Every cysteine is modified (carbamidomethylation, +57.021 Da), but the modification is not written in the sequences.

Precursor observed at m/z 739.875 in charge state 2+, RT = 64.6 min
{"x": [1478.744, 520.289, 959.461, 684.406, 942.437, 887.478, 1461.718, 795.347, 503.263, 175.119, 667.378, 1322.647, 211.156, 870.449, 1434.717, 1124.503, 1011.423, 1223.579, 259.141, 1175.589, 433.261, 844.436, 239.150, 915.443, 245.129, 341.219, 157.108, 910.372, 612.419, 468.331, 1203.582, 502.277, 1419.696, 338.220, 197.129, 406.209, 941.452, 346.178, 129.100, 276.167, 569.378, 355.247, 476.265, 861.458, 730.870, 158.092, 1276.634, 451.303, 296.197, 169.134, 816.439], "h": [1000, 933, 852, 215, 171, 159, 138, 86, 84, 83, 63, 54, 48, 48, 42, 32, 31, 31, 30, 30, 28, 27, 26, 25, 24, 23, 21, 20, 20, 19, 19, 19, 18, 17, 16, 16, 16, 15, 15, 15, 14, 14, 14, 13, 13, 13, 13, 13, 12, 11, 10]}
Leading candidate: RVVLTDCDPFTR (99%)
Mods: only the fixed ones; Chemical formula: C63H103N19O20S; Share of listed intensity explained: 86%; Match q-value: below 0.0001
Peaks accounted for:
* 1478.744 = precursor
* 520.289 = y4
* 959.461 = b8
* 684.406 = b6
* 942.437 = b8-NH3
* 795.347 = y6
* 503.263 = y4-NH3
* 175.119 = y1
* 667.378 = b6-NH3
* 1322.647 = y11
* 1124.503 = y9
* 1011.423 = y8
* 1223.579 = y10
* 259.141 = y2-NH3
* 1175.589 = a10
* 844.436 = b7
* 239.150 = b2-NH3
* 245.129 = PF internal
* 157.108 = y1-H2O
* 910.372 = y7
* 468.331 = b4
* 1203.582 = b10
* 502.277 = y4-H2O
* 338.220 = b3-NH3
* 406.209 = y3-NH3
* 941.452 = b8-H2O
* 346.178 = PFT internal
* 276.167 = y2
* 569.378 = b5
* 355.247 = b3
* 730.870 = precursor-H2O^2
* 158.092 = y1-NH3
* 451.303 = b4-NH3
* 816.439 = a7

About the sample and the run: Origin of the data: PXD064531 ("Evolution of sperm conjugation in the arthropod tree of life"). Conditions of this sample: organism: Cuerna striata; material: spermatostyles (pooled from several males); extract: SDS-PAGE gel slice, in-gel tryptic digest; fraction: gel slice 3. Digestion of the proteins employed trypsin. Tandem mass spectra were obtained on Orbitrap Fusion Lumos.